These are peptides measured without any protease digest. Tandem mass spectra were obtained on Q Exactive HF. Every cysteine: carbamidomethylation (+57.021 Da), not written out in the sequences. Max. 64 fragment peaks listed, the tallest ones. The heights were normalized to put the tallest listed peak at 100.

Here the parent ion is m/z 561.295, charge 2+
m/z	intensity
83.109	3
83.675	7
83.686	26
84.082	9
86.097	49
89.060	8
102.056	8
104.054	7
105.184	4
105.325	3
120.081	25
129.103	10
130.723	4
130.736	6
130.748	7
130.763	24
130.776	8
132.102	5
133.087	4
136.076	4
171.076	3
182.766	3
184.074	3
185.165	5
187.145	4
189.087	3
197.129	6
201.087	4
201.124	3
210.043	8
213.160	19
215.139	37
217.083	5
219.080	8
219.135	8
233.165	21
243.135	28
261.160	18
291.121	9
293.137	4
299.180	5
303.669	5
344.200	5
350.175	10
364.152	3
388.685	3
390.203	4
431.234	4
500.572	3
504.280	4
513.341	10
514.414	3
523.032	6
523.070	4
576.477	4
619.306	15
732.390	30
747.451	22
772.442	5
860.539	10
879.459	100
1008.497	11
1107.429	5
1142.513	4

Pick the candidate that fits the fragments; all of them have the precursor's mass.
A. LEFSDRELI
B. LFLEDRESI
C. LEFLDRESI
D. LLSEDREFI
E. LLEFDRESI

(C)
The b and y ion matches total 6 for A, 6 for B, 9 for C, 2 for D and 5 for E.

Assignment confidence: 99%
What each peak is: imm L/I at 86.097; imm E at 102.056; imm F at 120.081; y1 at 132.102; internal ES-28 at 189.087; y2-18 at 201.124; a2 at 215.139; internal ES at 217.083; y2 at 219.135; internal FL-28 at 233.165; b2 at 243.135; internal FL at 261.160; b3 at 390.203; y4 at 504.280; y5 at 619.306; y6 at 732.390; y7 at 879.459; y8 at 1008.497